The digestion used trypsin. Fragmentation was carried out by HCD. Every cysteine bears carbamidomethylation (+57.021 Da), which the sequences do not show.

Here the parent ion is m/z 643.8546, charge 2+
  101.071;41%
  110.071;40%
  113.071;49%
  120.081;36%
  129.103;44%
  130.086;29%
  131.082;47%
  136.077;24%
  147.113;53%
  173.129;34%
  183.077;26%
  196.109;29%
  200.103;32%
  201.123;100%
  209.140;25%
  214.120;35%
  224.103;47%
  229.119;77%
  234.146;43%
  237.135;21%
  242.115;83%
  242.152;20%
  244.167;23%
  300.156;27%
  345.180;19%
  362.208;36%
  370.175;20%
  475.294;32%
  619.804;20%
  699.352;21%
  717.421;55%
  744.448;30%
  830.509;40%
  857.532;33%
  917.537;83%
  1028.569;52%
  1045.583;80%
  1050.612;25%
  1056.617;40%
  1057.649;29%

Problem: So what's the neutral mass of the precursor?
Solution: By the relation M = (m/z − 1.00728) × 2, M is 1285.695 Da.

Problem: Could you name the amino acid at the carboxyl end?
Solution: Lysine, written K.

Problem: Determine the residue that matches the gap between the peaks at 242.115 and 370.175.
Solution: The residue matching the gap of 128.060 is glutamine (Q), residue mass 128.059.

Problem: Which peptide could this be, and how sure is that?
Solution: [+42.0106]-AQQSLELIQSK
Probability correct: 99%
Not ruled out: none close

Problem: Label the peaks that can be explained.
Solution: 101.071 is immonium Q | 129.103 is y1-H2O | 130.086 is y1-NH3 | 147.113 is y1 | 173.129 is int. SL-CO | 201.123 is int. SL | 214.120 is a2 | 224.103 is b2-H2O | 234.146 is y2 | 242.115 is b2 | 242.152 is int. IQ | 345.180 is y3-NH3 | 362.208 is y3 | 370.175 is b3 | 475.294 is y4 | 717.421 is y6 | 830.509 is y7 | 917.537 is y8 | 1028.569 is y9-NH3 | 1045.583 is y9

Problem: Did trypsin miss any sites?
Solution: No.

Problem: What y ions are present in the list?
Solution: y1, y2, y3, y4, y6, y7, y8 and y9.

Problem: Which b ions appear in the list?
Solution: b2 and b3.